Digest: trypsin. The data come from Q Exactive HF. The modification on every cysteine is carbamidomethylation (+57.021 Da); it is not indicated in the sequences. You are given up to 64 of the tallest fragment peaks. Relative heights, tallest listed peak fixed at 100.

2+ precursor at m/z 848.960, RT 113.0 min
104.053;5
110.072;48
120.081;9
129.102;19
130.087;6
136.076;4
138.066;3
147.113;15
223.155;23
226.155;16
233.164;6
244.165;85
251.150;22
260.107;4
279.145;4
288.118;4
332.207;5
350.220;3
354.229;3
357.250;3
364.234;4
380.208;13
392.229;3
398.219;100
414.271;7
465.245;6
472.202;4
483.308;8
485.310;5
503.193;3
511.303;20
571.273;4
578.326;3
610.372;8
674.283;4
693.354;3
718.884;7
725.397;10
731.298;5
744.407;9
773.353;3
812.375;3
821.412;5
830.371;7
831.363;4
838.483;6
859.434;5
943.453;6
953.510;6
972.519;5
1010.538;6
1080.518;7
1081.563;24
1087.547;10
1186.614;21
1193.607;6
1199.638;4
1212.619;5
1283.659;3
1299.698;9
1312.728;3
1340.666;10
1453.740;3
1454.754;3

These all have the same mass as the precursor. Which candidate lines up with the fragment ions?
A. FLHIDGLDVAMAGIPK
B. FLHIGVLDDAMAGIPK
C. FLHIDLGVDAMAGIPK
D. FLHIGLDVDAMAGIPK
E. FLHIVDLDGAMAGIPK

E: FLHIVDLDGAMAGIPK.

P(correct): 0.99
Peak annotations: 147.113 (y1), 244.165 (y2), 357.250 (y3), 414.271 (y4), 485.310 (y5), 744.407 (y8), 859.434 (y9), 972.519 (y10), 1087.547 (y11), 1186.614 (y12), 1299.698 (y13), 718.884 (y14++), 398.219 (b3), 511.303 (b4), 610.372 (b5), 725.397 (b6), 838.483 (b7), 953.510 (b8), 1010.538 (b9), 1081.563 (b10), 1212.619 (b11), 1340.666 (b13), 1453.740 (b14), 129.102 (y1-H2O), 130.087 (y1-NH3), 226.155 (y2-H2O), 380.208 (b3-H2O), 233.164 (a2), 483.308 (a4), 223.155 (internal LH-CO), 251.150 (internal LH), 260.107 (internal GAM), 350.220 (internal HIV), 364.234 (internal LHI), 465.245 (internal HIVD), 104.053 (immonium M), 110.072 (immonium H), 120.081 (immonium F), 1454.754 (b14 isotope)